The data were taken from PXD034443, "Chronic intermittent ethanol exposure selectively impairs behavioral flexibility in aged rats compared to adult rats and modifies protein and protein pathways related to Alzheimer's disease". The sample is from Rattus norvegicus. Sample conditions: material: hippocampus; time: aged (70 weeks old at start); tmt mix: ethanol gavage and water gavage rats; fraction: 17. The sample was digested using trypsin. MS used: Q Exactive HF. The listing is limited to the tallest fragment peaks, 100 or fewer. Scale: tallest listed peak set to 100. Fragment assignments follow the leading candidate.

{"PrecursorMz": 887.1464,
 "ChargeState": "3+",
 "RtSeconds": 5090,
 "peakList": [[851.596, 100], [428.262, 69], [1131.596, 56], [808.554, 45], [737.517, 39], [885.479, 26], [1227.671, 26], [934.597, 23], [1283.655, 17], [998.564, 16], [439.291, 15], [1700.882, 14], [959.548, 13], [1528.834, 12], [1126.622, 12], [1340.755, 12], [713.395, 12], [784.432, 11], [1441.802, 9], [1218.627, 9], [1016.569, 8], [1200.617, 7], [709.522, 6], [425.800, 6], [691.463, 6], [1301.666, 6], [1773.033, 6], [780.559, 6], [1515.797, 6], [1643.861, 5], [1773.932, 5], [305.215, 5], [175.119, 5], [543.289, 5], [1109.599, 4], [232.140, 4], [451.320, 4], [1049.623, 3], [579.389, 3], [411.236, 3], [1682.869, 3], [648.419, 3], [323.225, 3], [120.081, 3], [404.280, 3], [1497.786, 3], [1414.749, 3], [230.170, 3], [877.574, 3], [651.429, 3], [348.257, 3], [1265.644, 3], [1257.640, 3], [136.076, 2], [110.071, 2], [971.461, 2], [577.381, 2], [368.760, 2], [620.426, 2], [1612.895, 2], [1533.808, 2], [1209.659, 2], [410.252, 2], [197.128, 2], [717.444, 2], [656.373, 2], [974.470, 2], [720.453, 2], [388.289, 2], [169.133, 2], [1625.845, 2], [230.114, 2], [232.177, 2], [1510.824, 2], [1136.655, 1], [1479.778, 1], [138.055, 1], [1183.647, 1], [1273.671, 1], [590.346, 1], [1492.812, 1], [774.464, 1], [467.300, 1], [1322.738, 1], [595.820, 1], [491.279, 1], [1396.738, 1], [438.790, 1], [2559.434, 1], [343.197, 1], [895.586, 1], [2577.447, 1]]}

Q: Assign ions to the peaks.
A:
169.13 → internal PV-CO
175.12 → y1
197.13 → internal PV
230.11 → internal TQ
232.14 → y2
305.22 → intact tag
343.20 → internal LTQ
410.25 → y4-H2O
411.24 → y4-NH3
428.26 → y4
543.29 → y5
656.37 → y6
709.52 → a1
713.40 → y7
737.52 → b1
780.56 → a2
784.43 → y8
808.55 → b2
885.48 → y9
959.55 → b3
998.56 → y10
1016.57 → b4
1109.60 → y11-NH3
1126.62 → y11
1131.60 → b5
1200.62 → b6-H2O
1209.66 → y12-H2O
1218.63 → b6
1227.67 → y12
1301.67 → b7-H2O
1322.74 → y13-H2O
1340.76 → y13
1414.75 → b8-H2O
1441.80 → y14
1510.82 → y15-H2O
1515.80 → b9-H2O
1528.83 → y15
1533.81 → b9
1625.85 → y16-H2O
1643.86 → y16
1682.87 → y17-H2O
1700.88 → y17

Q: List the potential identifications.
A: [TMTpro]-K[TMTpro]AC[Trioxidation]GDSTLTQITAGLDPVGR
Estimated confidence: 90%